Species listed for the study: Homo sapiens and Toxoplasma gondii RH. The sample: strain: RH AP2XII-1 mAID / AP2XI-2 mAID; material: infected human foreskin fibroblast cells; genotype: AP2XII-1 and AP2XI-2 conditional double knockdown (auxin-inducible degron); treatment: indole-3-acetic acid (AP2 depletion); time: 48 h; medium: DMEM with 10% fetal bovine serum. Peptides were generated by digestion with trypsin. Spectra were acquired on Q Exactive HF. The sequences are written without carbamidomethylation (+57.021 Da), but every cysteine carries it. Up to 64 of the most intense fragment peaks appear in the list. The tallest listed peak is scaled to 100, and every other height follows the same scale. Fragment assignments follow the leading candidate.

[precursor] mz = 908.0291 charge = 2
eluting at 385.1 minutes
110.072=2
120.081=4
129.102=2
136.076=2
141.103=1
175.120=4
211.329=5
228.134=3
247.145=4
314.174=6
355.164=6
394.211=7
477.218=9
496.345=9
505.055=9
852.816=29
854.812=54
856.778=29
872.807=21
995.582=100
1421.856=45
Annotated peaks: 120.081: immonium F, 175.120: y1, 247.145: b2, 314.174: LAE internal, 394.211: b3, 995.582: y9, 1421.856: y13
Potential peptides:
1. FVFLAELPSLLEALPR: 90%
PTMs: none
Chemical formula: C88H139N19O22
Monoisotopic mass: 1814.0342 Da
Mass error: +5.2 ppm
Share of listed intensity explained: 48%
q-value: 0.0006
Protein match: Uncharacterized protein (BN1205_101570, A0A125YGK2)
Taxon: Toxoplasma gondii